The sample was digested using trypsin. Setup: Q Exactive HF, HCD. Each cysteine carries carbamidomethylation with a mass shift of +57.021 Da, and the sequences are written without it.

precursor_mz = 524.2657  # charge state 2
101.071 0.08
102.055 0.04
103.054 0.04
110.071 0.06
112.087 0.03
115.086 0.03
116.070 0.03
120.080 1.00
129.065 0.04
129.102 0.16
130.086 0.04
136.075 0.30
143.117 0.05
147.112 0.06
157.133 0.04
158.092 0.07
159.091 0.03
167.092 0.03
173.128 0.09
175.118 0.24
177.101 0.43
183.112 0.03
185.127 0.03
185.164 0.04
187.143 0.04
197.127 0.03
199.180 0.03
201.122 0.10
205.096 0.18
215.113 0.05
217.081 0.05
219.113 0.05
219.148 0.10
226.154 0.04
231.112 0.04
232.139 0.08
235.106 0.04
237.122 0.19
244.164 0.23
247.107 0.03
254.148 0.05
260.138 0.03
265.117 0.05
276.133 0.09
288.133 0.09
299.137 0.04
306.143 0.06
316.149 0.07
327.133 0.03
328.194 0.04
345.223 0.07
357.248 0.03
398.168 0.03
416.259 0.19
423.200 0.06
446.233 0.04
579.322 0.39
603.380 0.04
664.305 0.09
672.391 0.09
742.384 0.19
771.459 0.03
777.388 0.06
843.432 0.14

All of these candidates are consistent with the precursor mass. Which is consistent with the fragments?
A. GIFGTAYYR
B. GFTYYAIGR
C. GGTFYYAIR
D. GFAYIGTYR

Answer: B

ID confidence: 99%
Peak assignments: 112.087: imm(R-17) | 120.080: imm(F) | 136.075: imm(Y) | 157.133: int. AI-28 | 158.092: y1-17 | 175.118: y1 | 177.101: a2 | 185.127: int. AI | 205.096: b2 | 215.113: y2-17 | 232.139: y2 | 235.106: int. YA | 237.122: int. TY-28 | 247.107: int. TY-18 | 265.117: int. TY | 288.133: b3-18 | 299.137: int. YY-28 | 306.143: b3 | 327.133: int. YY | 328.194: y3-17 | 345.223: y3 | 398.168: int. YYA | 416.259: y4 | 579.322: y5 | 742.384: y6 | 843.432: y7